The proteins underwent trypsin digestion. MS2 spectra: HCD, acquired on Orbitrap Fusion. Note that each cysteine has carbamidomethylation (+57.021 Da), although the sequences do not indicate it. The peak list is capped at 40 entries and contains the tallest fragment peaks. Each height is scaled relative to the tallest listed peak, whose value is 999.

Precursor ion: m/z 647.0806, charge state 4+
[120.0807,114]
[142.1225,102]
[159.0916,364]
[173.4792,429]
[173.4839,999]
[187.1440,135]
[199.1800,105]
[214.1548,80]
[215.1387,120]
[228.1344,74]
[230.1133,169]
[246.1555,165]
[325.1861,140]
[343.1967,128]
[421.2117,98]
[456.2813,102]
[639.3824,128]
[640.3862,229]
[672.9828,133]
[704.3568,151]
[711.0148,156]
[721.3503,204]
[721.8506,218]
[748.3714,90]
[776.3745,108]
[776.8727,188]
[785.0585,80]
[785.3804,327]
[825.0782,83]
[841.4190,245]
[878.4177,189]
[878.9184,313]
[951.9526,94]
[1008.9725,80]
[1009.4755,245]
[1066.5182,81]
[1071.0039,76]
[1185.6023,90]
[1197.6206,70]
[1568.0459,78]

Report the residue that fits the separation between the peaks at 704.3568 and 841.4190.
A difference of 137.0622 is observed; it matches histidine (H), residue mass 137.0589.

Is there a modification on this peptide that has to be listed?
None to report.

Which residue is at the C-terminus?
Arginine, R.

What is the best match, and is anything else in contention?
LTQLINFWQDEEVKHTVEEAR - high

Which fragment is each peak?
{"246.1555": "y2", "704.3568": "y6", "841.4190": "y7", "421.2117": "y7++", "1197.6206": "y10", "721.3503": "y12++", "785.3804": "y13++", "878.4177": "y14++", "951.9526": "y15++", "1008.9725": "y16++", "672.9828": "y16+++", "748.3714": "y18+++", "215.1387": "b2", "343.1967": "b3", "456.2813": "b4", "776.3745": "y13-H2O++", "325.1861": "b3-H2O", "187.1440": "a2", "228.1344": "int IN", "230.1133": "int TQ", "120.0807": "Imm-F", "159.0916": "Imm-W", "721.8506": "y12++ iso1", "776.8727": "y13-H2O++ iso1", "878.9184": "y14++ iso1"}